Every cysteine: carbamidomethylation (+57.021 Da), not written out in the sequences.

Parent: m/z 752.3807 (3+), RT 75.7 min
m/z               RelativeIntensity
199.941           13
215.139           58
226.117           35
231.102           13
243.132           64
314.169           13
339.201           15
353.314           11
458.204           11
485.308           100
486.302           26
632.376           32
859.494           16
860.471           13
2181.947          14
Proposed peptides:
  LEAM(ox)TDDKFVTENIFPQIK (high)
Calculated monoisotopic mass: 2254.1191 Da | Error: +0.5 ppm | Matched intensity: 77% | Bond coverage: 5 of 18 | Protein: Glutamate--tRNA ligase (gltX, Q04IA3) | Protein positions: 413-431 | Species: Streptococcus pneumoniae | Observed mass: 2254.120 Da | Order taken from the database: L1-E2, M4-E12, N13-I14, P16-K19
Fragment annotation:
mz,ion
215.139,a2
226.117,internal PQ
243.132,b2
314.169,b3
339.201,internal PQI
485.308,y4
632.376,y5
859.494,y7

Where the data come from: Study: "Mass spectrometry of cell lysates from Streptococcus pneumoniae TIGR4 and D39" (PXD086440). The study covers Streptococcus pneumoniae TIGR4 and Streptococcus pneumoniae D39. Cleaved with trypsin. The spectra were recorded on Q Exactive HF.